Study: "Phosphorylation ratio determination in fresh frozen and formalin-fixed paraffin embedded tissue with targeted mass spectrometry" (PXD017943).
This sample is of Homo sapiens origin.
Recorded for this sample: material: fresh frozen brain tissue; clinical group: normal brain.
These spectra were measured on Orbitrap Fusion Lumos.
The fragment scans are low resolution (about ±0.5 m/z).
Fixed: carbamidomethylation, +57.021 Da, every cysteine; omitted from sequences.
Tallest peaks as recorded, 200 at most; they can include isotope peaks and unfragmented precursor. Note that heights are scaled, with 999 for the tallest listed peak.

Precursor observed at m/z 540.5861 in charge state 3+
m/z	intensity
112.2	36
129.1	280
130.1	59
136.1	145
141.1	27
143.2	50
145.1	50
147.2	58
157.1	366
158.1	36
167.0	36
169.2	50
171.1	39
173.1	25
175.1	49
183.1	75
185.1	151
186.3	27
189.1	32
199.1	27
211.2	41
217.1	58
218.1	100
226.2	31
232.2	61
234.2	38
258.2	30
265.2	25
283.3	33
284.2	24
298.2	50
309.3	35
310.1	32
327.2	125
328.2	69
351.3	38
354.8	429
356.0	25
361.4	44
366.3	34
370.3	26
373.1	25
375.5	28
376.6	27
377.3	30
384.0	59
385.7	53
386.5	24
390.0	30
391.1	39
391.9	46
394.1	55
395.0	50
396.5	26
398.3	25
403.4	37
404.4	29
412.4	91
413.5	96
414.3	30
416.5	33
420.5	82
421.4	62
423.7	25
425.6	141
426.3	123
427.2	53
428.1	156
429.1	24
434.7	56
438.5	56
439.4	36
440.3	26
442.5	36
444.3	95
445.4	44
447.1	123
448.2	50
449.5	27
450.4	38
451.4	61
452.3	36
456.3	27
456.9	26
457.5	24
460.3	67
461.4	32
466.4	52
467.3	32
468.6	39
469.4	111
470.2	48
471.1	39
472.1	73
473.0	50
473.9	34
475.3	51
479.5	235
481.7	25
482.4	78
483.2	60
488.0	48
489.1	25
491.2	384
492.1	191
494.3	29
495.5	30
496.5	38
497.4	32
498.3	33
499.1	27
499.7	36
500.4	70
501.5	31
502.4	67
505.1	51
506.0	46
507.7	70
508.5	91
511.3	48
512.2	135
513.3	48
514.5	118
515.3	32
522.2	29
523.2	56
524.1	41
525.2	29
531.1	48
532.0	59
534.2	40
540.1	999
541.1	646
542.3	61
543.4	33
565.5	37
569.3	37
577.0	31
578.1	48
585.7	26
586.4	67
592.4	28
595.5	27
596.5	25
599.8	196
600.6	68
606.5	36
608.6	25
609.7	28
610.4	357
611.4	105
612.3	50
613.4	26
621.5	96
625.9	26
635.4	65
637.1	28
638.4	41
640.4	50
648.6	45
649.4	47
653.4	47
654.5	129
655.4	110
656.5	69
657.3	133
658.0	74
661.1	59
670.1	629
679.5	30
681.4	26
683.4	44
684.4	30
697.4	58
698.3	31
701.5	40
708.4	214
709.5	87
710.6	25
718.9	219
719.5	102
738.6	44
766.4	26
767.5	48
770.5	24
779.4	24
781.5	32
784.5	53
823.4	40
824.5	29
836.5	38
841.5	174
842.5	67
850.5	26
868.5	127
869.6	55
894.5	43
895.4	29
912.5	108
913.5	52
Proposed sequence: KPGNNEGSGAPS[+79.9663]PLSK
Confidence in the match: high, 85%
Other contenders: KPGNNEGSGAPSPLS[+79.9663]K (very low, 10%)
These differ only in where the modification sits.
Chemical formula: C64H107N20O27P | Mass error: +0.8 ppm | Matched intensity: 18% | Precursor neutral mass: 1618.736 Da | Stretches of unproven order: K1-P2, G7-G9, P11-S12, P13-L14
Matched peaks for the first candidate:
* 129.1 = y(1)-H2O
* 147.2 = y(1)
* 226.2 = b(2)
* 234.2 = y(2)
* 283.3 = b(3)
* 354.8 = y(6) 2+
* 426.3 = y(4)-H2O
* 444.3 = y(4)
* 491.2 = y(10) 2+
* 511.3 = b(5)
* 610.4 = y(6)-H3PO4
* 640.4 = b(6)
* 681.4 = y(7)-H3PO4
* 708.4 = y(6)
* 709.5 = y(6) iso1
* 779.4 = y(7)
* 841.5 = b(9)
* 842.5 = b(9) iso1
* 912.5 = b(10)
* 913.5 = b(10) iso1